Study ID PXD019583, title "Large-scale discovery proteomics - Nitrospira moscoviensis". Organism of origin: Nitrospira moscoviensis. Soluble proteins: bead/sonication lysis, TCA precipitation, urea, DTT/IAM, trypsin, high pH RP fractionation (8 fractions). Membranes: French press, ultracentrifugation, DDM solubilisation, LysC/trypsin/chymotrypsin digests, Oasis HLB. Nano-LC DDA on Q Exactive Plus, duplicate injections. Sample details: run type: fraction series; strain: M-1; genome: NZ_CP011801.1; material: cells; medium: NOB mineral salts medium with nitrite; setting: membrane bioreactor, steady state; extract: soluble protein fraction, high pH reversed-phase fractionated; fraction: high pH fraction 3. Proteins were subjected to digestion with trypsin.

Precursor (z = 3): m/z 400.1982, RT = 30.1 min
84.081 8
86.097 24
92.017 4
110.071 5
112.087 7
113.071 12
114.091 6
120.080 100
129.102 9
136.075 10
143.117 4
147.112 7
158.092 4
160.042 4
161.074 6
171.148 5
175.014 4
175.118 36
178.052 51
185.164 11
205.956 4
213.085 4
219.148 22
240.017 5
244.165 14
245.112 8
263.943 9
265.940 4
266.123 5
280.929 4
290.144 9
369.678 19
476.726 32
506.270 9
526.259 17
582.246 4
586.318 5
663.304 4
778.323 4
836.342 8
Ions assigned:
175.12  y(1)
290.14  y(2)
582.25  y(4)
369.68  y(5)(2+)
476.73  y(7)(2+)
526.26  y(8)(2+)
158.09  y(1)-NH3
836.34  y(6)-NH3
219.15  a(2)
112.09  immonium R-NH3
120.08  immonium F
136.08  immonium Y
Likeliest peptide: FVVDRYEDR (confidence 0.99)
Elemental formula: C53H79N15O17
Theoretical neutral mass: 1197.5778 Da
Precursor mass error: -4.2 ppm
Explained intensity: 53%
Bonds covered: 6 of 8
Source protein: OsmC family protein (NITMOv2_0455, A0A0K2G7D7)
Residues: 78-86
Protein's organism: Nitrospira moscoviensis
Observed mass: 1197.573 Da
Order taken from the database: V3-D4, Y6-E7